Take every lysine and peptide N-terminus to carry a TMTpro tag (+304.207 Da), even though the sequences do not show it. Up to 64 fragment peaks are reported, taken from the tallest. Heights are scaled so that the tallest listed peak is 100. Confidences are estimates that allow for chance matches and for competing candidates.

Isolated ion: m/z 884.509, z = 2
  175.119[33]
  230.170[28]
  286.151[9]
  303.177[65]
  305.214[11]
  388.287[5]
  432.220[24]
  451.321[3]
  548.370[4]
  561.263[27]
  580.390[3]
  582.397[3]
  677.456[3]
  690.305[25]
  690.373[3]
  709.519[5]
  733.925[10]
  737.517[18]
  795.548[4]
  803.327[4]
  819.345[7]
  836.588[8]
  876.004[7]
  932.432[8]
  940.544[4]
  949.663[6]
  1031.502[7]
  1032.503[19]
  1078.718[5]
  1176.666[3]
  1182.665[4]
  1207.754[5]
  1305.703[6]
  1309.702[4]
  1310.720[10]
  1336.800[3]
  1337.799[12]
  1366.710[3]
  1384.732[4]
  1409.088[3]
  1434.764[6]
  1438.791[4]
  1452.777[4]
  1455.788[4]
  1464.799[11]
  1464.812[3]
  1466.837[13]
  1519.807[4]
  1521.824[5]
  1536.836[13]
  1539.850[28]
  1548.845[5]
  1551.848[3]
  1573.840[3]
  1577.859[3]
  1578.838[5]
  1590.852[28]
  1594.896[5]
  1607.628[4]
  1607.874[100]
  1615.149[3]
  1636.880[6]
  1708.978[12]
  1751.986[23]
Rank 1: KVLEEEEQR
Match confidence: almost certain
Other contenders: nothing close
Modifications: only the fixed ones; Chemical formula: C64[13C]14H132N16[15N]4O25; Calculated mass: 1767.0024 Da; Explained intensity: 38%; Bonds covered: 8 of 8; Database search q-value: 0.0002; Protein: Caldesmon 1 (Cald1, E9QA15); Precursor neutral mass: 1767.003 Da; Order taken from the database: none
Annotated peaks: 175.12: y1; 286.15: y2-NH3; 303.18: y2; 305.21: whole tag; 432.22: y3; 561.26: y4; 690.31: y5; 709.52: a1; 737.52: b1; 819.35: y6; 836.59: b2; 876.00: parent-NH3^2; 932.43: y7; 949.66: b3; 1031.50: y8; 1078.72: b4; 1207.75: b5; 1336.80: b6

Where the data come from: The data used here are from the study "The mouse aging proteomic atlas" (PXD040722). The origin of the sample is Mus musculus. The sample: strain: C57BL/6J; genotype: wild type; mixed in run: ages 6, 15, 24 and 30 months. For digestion, trypsin was used. Acquired on Orbitrap Fusion Lumos.